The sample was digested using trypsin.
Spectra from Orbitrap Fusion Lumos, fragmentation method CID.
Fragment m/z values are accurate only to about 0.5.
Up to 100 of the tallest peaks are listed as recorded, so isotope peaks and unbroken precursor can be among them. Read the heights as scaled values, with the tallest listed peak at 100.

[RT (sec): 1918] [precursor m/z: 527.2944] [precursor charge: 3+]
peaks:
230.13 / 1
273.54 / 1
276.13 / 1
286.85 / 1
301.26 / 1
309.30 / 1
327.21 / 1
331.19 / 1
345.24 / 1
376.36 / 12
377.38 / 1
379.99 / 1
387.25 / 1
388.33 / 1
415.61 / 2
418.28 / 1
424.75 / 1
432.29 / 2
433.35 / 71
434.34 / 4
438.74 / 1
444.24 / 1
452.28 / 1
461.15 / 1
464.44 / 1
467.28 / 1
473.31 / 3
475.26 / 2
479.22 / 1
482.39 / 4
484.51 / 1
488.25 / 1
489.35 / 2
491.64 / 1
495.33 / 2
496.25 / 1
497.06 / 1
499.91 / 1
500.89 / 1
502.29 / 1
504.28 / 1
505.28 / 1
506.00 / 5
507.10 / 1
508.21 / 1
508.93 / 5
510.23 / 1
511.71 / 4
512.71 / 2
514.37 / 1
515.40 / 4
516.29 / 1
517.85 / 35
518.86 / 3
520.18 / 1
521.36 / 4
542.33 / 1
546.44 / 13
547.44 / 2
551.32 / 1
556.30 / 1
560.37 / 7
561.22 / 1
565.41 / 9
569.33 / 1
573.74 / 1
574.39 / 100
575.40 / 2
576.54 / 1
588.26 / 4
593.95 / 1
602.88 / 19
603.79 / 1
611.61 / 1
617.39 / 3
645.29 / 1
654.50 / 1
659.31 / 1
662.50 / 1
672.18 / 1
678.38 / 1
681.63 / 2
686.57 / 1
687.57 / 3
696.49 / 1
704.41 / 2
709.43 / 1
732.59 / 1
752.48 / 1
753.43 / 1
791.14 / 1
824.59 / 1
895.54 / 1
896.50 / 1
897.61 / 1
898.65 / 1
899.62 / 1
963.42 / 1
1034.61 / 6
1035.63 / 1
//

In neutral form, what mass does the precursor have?
That works out to 1578.861 Da: (m/z − 1.00728) × 3.

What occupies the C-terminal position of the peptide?
Lysine, written K.

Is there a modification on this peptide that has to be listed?
Yep: a TMT 6/10/11-plex tag on the N-terminus and a TMT 6/10/11-plex tag on K13.

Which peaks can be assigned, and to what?
376.36 = y1, 377.38 = y1 isotope, 433.35 = y2, 434.34 = y2 isotope, 489.35 = b3, 508.93 = b10-H2O++, 517.85 = b10++, 521.36 = precursor-H2O+++, 546.44 = y3, 547.44 = y3 isotope, 560.37 = b4, 561.22 = b4 isotope, 565.41 = b11-H2O++, 574.39 = b11++, 602.88 = b12++, 704.41 = b6, 1034.61 = b10, 1035.63 = b10 isotope

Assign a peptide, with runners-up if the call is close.
(+229.16)-GTTAGSSGDALGK(+229.16) - 99%

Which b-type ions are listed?
b3, b4, b6, b10, b11 and b12.

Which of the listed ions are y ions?
y1, y2 and y3.

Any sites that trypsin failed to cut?
It has none.

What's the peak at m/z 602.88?
The peak at m/z 602.88 comes from b12++, that is, the first 12 residues (GTTAGSSGDALG), charge 2+.